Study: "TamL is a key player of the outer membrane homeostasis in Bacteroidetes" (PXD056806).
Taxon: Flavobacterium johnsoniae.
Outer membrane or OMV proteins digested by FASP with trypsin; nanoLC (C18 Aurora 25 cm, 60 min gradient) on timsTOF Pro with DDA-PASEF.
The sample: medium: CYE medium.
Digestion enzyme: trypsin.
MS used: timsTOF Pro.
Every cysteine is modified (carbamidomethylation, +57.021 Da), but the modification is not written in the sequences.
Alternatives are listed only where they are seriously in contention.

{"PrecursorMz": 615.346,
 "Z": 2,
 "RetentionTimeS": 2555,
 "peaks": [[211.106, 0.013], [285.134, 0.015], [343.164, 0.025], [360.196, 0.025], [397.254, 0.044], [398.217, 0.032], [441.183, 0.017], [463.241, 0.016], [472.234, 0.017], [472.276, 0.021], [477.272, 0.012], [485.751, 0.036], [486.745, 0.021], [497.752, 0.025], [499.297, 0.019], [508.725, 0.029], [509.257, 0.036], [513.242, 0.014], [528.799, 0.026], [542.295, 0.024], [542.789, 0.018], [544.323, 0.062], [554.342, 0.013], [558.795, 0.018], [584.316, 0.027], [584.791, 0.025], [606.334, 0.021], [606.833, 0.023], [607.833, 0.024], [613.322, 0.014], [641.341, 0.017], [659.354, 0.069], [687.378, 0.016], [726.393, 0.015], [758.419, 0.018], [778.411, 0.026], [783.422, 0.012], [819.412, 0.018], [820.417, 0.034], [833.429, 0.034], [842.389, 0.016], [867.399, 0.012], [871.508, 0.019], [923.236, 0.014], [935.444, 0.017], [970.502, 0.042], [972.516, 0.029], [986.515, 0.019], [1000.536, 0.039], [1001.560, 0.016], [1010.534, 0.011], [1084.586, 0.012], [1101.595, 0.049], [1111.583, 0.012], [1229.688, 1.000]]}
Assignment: KTEIVDFHLK - firm
Modifications: none; Theoretical neutral mass: 1228.6816 Da; Backbone bonds with an ion: 9 of 9; Source protein: Phenylacetate-CoA ligase (SAMN05444388_101906, A0A1M5HL63); Residues: 42-51; Species: Flavobacterium johnsoniae; Precursor neutral mass: 1228.677 Da; Order taken from the database: none
Matched peaks: 397.25 is y3, 398.22 is int(FHL), 472.28 is b4, 485.75 is b8²⁺, 513.24 is int(DFHL), 542.30 is b9²⁺, 542.79 is y9-NH3²⁺, 544.32 is y4, 606.33 is precursor-H2O²⁺, 606.83 is precursor-NH3²⁺, 641.34 is y5-H2O, 659.35 is y5, 758.42 is y6, 833.43 is b7, 871.51 is y7, 970.50 is b8, 1000.54 is y8, 1084.59 is y9-NH3, 1101.60 is y9, 1229.69 is precursor